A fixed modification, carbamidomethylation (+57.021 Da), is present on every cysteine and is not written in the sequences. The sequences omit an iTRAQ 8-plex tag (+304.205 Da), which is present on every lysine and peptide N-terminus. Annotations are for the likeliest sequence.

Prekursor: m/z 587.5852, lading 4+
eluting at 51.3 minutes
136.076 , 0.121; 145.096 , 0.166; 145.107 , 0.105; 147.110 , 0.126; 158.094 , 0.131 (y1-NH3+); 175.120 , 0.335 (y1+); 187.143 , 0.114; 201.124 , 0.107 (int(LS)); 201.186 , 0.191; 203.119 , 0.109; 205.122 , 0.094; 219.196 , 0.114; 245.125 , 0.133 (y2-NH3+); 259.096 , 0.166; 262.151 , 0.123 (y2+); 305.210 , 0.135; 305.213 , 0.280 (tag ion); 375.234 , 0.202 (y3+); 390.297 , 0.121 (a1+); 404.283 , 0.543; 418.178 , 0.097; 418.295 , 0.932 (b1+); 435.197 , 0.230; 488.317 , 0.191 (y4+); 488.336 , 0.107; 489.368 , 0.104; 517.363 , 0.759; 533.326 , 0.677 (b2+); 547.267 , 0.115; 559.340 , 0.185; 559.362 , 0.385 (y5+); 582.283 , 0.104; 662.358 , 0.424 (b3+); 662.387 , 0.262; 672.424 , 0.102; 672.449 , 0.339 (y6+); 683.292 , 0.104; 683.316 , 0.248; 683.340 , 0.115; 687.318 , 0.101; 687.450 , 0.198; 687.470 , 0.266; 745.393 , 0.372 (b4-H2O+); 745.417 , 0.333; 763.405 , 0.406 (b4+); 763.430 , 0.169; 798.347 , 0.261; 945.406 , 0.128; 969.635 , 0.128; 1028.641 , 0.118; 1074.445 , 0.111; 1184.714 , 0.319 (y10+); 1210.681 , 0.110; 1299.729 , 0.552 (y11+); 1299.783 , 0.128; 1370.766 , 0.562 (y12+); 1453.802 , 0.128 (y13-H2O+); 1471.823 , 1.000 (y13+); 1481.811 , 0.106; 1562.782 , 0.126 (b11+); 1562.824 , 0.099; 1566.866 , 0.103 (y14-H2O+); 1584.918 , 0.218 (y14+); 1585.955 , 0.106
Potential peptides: {"LDETLTAN[+0.9840]RNEILALLSR": "65%", "LDETLTANRN[+0.9840]EILALLSR": "20%", "LDETLTANRNEILALLSR via the M+1 peak": "10%"}
Measured neutral mass: 2346.312 Da

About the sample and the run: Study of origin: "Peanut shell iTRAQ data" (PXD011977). The sample derives from Arachis hypogaea. The sample: run type: fraction series; material: shell; extract: high-pH reversed-phase peptide fraction; itraq channels: mixed treatment conditions. Proteins were subjected to digestion with trypsin. MS instrument: TripleTOF 5600.